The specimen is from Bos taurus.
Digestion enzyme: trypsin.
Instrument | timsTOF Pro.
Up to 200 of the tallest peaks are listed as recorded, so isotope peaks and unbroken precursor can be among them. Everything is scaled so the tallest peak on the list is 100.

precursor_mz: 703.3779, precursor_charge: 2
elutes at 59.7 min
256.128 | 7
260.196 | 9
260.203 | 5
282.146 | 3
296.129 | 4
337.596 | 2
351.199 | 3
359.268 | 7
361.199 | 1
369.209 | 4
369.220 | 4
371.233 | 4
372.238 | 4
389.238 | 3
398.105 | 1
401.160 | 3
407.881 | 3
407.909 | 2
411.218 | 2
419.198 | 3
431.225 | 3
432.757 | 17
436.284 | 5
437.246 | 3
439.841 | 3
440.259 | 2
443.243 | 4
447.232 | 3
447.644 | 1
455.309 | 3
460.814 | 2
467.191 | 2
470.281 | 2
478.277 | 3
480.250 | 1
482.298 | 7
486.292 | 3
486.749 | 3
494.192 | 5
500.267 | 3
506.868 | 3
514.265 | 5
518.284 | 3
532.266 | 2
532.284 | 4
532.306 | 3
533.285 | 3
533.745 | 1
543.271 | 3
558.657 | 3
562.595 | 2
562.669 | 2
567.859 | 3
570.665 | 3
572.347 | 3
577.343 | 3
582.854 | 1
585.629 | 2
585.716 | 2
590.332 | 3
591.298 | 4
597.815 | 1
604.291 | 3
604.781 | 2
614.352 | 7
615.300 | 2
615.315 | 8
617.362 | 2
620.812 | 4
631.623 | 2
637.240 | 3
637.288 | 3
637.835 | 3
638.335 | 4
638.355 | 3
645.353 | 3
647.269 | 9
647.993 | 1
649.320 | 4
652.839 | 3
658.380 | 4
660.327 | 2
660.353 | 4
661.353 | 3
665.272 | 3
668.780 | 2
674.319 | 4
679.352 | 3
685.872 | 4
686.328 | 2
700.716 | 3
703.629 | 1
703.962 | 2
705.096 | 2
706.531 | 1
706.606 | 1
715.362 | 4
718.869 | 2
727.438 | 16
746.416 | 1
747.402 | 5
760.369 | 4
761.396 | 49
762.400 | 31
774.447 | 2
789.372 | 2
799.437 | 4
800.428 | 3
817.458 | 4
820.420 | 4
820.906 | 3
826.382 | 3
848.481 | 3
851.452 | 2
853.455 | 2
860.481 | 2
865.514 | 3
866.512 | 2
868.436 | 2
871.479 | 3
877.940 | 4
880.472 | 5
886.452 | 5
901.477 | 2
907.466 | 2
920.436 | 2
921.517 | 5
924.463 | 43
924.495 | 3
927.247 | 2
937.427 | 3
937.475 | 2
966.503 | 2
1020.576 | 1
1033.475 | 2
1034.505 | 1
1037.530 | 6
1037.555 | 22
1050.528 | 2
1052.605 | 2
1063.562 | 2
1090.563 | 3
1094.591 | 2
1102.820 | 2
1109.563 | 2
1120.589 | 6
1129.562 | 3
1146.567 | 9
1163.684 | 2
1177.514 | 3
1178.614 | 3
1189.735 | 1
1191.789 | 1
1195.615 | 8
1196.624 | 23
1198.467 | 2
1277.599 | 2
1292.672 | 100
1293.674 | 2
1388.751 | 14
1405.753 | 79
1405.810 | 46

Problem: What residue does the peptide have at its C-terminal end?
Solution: The residue is lysine (K).

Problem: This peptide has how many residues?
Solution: 13 amino acid residues.

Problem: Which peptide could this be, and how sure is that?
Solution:
#1 LPGTIYTAAEEIK, secure, 99%

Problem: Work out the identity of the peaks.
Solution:
| m/z | ion |
|---|---|
| 1292.672 | y12 |
| 1405.753 | prec |
| 761.396 | y7 |
| 924.463 | y8 |
| 762.400 | y7 M+1 |
| 1037.555 | y9 |
| 260.196 | y2 |
| 1146.567 | b11 |
| 1195.615 | y11 |
| 482.298 | b5 |
| 256.128 | int PGT |
| 1120.589 | y10-H2O |
| 817.458 | b8 |
| 660.353 | y6 |
| 369.209 | b4 |
| 371.233 | y3-H2O |
| 638.335 | y12-NH3++ |
| 799.437 | b8-H2O |
| 351.199 | b4-H2O |
| 518.284 | y4 |
| 389.238 | y3 |
| 661.353 | y6 M+1 |
| 500.267 | y4-H2O |
| 1178.614 | y11-NH3 |
| 637.835 | y12-H2O++ |
| 645.353 | b6 |
| 1293.674 | y12 M+1 |
| 617.362 | a6 |
| 746.416 | b7 |

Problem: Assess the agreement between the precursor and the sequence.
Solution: Referenced to the computed m/z of 703.3823, the error is -6.3 ppm.